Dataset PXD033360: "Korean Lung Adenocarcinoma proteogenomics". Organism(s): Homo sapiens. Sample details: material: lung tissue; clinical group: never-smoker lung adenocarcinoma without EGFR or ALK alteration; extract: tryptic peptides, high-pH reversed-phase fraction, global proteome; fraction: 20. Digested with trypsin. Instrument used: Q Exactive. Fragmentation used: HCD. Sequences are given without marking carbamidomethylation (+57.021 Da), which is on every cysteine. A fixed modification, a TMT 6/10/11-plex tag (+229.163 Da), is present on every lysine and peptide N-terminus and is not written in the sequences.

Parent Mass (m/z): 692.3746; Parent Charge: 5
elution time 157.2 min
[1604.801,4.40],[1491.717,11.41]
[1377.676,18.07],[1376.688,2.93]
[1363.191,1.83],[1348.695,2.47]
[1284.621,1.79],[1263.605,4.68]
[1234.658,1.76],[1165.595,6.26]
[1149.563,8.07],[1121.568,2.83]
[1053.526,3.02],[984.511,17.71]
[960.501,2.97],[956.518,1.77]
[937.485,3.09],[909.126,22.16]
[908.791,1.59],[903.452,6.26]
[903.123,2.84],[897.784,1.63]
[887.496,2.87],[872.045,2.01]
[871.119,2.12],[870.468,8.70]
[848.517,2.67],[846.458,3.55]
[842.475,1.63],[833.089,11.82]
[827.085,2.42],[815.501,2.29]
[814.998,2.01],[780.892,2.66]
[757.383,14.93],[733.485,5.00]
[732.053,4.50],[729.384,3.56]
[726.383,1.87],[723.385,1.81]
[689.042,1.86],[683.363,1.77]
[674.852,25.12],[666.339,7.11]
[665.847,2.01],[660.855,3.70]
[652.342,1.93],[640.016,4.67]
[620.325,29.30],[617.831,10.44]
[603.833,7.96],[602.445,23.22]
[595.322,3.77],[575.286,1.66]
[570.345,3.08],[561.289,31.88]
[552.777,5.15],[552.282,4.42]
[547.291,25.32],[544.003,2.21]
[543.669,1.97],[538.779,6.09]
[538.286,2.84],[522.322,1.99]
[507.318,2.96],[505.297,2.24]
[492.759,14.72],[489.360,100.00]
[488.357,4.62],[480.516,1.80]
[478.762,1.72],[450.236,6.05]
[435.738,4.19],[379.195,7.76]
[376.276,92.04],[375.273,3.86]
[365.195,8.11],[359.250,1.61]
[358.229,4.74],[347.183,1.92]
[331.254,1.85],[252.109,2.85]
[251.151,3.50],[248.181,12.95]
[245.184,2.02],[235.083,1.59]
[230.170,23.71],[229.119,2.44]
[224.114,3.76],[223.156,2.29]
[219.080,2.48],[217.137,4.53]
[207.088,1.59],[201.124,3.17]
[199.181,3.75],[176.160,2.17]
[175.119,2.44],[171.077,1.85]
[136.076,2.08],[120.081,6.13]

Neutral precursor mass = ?
M = (m/z − 1.00728) × 5 = 3456.837 Da.

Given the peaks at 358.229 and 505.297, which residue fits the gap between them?
The peaks are 147.068 apart, matching phenylalanine (F) with residue mass 147.068.

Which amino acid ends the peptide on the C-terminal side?
K, lysine.

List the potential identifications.
QFDHLNHLNPDKFESTDLDMLIK, probability 99%

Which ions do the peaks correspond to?
y1 +K: 376.28
y2 +I: 489.36
y2 2+: 245.18
y3 +L: 602.45
y4 +M: 733.49
y5 +D: 848.52
b1 +Q: 358.23
b2 +F: 505.30
b3 +D: 620.33
b4 +H: 757.38
b4 2+: 379.20
b5 +L: 870.47
b5 2+: 435.74
b6 +N: 984.51
b6 2+: 492.76
b7 +H: 1121.57
b7 2+: 561.29
b8 +L: 1234.66
b8 2+: 617.83
b9 +N: 1348.70
b9 2+: 674.85
b9 3+: 450.24
b10 2+ +P: 723.39
b11 2+ +D: 780.89
b12 3+ +K: 640.02
b13 3+ +F: 689.04
b14 3+ +E: 732.05
b17 3+ +STD: 833.09
b19 2+ +LD: 1363.19
b19 3+: 909.13
y1-NH3: 359.25
b7-H2O 2+: 552.28
b7-NH3 2+: 552.78
b9-H2O 2+: 665.85
b9-NH3 2+: 666.34
a4: 729.38
a5: 842.48
a6: 956.52
internal DL-CO: 201.12
internal HL-CO: 223.16
internal NH-CO: 224.11
internal DL: 229.12
internal HL: 251.15
internal NH: 252.11
internal HLN: 365.20
internal PDK: 570.35
internal PDKFE: 846.46
imm F: 120.08
tag ion: 230.17

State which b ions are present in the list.
b1, b2, b3, b4, b5, b6, b7, b8, b9, b10, b11, b12, b13, b14, b17 and b19.